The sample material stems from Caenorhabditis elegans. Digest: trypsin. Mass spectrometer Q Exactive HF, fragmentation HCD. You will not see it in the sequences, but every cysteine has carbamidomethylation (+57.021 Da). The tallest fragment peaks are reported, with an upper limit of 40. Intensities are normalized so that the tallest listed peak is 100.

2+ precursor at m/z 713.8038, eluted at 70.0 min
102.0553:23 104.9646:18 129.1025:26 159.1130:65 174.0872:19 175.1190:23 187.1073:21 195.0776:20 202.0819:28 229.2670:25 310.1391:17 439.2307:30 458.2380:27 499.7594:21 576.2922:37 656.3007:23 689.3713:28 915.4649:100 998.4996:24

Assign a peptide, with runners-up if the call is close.
NSET[Phospho]PELHYTR
Confidence in the match: 99%

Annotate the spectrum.
y1 (175.1190); y3 (439.2307); y4 (576.2922); y5 (689.3713); y7 (915.4649); y7 2+ (458.2380); b2 (202.0819); y8-H3PO4 (998.4996); y8-H3PO4 2+ (499.7594); a2 (174.0872); imm. E (102.0553)

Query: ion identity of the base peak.
The annotation at m/z 915.4649 is y7, which stands for the last 7 residues (PELHYTR), charge 1+.

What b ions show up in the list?
b2.